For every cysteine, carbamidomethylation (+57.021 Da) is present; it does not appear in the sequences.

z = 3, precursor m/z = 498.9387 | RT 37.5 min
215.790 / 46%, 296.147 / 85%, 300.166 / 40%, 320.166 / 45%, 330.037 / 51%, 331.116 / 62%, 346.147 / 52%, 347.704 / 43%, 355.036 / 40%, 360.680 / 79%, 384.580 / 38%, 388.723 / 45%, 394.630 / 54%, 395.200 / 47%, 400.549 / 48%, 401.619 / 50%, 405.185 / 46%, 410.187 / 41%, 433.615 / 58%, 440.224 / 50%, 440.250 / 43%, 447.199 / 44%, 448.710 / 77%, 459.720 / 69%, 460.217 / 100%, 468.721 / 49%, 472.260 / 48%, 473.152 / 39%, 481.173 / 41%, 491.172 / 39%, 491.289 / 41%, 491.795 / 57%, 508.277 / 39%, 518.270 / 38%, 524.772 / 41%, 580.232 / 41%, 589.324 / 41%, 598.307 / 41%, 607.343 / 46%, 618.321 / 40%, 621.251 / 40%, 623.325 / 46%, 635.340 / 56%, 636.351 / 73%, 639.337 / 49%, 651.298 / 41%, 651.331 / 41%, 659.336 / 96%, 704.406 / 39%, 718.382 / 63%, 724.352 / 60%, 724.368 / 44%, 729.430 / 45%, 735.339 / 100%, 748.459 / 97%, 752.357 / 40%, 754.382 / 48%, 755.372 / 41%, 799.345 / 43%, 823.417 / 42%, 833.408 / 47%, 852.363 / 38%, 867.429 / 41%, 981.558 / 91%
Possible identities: not identified
Neutral mass: 1493.794 Da

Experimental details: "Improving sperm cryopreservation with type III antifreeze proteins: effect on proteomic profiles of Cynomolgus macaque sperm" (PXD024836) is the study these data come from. Sample details: organism: Macaca fascicularis; material: sperm. Protease for the digest: trypsin. Acquisition instrument: timsTOF Pro.